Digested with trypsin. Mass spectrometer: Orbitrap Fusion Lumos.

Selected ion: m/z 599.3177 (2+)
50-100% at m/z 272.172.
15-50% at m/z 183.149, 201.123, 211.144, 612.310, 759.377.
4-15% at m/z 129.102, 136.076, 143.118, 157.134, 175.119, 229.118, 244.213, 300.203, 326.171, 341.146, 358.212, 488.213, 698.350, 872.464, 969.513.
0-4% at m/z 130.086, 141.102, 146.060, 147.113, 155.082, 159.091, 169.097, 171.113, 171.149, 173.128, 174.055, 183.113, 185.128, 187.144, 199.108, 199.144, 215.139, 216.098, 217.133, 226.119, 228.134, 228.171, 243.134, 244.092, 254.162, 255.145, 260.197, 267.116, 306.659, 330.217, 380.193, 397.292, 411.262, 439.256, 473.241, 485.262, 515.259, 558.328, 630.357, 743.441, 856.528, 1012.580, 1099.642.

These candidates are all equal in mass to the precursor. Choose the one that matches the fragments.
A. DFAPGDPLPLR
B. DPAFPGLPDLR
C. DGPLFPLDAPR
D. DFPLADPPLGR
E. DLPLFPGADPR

E
Counting the matched b and y ions gives 2 for A, 2 for B, 2 for C, 2 for D and 13 for E.

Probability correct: 0.99
Fragment annotation: internal PG = 155.082, y1 = 175.119, internal LP-CO = 183.149, a2 = 201.123, internal LP = 211.144, internal PGA = 226.119, b2 = 229.118, internal GAD = 244.092, y2-H2O = 254.162, y2-NH3 = 255.145, y2 = 272.172, y6++ = 306.659, b3 = 326.171, internal PGAD = 341.146, internal PLF = 358.212, y7++ = 380.193, a4 = 411.262, b4 = 439.256, y9++ = 485.262, y5 = 515.259, y6 = 612.310, y7 = 759.377, y8 = 872.464, y9 = 969.513